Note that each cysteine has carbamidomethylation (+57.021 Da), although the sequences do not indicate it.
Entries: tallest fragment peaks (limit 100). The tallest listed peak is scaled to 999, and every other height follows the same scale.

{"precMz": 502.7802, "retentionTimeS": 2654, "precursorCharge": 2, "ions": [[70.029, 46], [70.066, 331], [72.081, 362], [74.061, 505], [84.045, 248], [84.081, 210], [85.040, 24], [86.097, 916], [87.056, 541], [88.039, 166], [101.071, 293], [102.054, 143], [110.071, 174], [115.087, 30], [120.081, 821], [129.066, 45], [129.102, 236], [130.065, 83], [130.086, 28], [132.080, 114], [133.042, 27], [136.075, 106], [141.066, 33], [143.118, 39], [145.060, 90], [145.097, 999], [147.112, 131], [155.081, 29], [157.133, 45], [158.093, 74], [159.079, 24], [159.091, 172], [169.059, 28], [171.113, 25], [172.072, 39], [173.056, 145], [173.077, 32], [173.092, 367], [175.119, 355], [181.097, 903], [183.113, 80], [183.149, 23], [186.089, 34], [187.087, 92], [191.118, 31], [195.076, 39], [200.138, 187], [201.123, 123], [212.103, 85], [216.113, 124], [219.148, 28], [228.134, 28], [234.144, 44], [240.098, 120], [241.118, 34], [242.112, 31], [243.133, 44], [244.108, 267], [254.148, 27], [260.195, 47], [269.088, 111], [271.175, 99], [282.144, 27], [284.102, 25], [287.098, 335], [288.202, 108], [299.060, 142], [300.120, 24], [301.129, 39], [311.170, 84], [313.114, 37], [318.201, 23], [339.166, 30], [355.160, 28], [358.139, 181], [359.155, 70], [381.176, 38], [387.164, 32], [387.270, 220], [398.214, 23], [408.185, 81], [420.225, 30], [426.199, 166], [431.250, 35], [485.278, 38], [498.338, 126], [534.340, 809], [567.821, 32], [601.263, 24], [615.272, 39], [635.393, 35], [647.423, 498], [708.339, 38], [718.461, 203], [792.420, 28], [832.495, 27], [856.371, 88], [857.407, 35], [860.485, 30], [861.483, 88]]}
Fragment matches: {"175.12": "y1", "288.20": "y2", "387.27": "y3", "534.34": "y4", "647.42": "y5", "718.46": "y6", "832.50": "y7", "173.06": "b2", "287.10": "b3", "358.14": "b4", "158.09": "y1-17", "271.18": "y2-17", "269.09": "b3-18", "601.26": "b6-17", "88.04": "a1", "145.06": "a2", "72.08": "imm(V)", "86.10": "imm(L/I)", "87.06": "imm(N)", "120.08": "imm(F)"}
Top hit: DGNALFVIR
ID confidence: confident, 99%
Chemical formula: C45H73N13O13 | Precursor mass error: +0.8 ppm | Share of listed intensity explained: 42% | Cleavages seen: 7 of 8 | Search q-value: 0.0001 | From protein: Proteasome 26S regulatory subunit (TGGT1_313410, S7W860) | Organism: Toxoplasma gondii | Measured neutral mass: 1003.546 Da | Residues the ladder does not order: D1-G2

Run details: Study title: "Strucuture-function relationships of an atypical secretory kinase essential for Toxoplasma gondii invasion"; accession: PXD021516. This one is from Toxoplasma gondii GT1. Protease used: trypsin. Data were collected on Q Exactive Plus.